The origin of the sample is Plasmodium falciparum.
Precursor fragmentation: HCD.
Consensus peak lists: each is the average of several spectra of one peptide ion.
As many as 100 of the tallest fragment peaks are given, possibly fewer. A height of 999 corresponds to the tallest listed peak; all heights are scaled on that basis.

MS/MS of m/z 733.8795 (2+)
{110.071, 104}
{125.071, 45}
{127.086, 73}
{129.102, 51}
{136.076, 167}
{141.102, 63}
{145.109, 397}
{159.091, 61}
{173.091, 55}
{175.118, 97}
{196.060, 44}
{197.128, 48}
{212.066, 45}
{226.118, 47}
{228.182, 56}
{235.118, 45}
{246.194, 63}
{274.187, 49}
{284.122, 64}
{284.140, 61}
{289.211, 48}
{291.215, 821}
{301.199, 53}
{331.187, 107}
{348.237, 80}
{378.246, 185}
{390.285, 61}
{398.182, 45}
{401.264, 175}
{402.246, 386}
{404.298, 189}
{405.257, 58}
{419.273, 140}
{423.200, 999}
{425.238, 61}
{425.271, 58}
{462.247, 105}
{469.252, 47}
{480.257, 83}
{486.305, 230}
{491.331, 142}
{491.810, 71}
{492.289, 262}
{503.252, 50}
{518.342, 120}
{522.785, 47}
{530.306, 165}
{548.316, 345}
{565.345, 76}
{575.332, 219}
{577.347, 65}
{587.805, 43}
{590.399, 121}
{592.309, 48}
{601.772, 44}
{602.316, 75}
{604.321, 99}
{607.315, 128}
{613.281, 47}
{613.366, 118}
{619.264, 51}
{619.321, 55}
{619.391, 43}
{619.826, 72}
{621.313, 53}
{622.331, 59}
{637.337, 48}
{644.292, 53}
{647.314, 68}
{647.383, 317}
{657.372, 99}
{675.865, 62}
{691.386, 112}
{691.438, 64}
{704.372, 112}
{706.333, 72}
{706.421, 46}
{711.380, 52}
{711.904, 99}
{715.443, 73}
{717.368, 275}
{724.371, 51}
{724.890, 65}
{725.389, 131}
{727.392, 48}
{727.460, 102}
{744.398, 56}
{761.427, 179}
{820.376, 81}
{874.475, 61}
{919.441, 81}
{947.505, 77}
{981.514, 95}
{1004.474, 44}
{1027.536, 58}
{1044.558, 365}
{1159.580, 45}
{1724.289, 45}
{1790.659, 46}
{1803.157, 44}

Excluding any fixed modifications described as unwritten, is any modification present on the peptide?
Yes, an iTRAQ 4-plex tag on the N-terminus and an iTRAQ 4-plex tag on K9.

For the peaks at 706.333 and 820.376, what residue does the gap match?
The difference is 114.043, which corresponds to asparagine (N), residue mass 114.043.

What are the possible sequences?
(itraq4)-YDPWNVEQK(itraq4)
ID confidence: 0.99

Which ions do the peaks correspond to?
291.215 y1, 419.273 y2, 548.316 y3, 647.383 y4, 761.427 y5, 947.505 y6, 1044.558 y7, 522.785 y7²⁺, 1159.580 y8, 423.200 b2, 706.333 b4, 820.376 b5, 919.441 b6, 274.187 y1-NH3, 401.264 y2-H2O, 402.246 y2-NH3, 530.306 y3-H2O, 744.398 y5-NH3, 1027.536 y7-NH3, 284.140 int. PW, 398.182 int. PWN, 136.076 imm(Y), 159.091 imm(W), 145.109 cleaved tag

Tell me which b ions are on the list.
b2, b4, b5 and b6.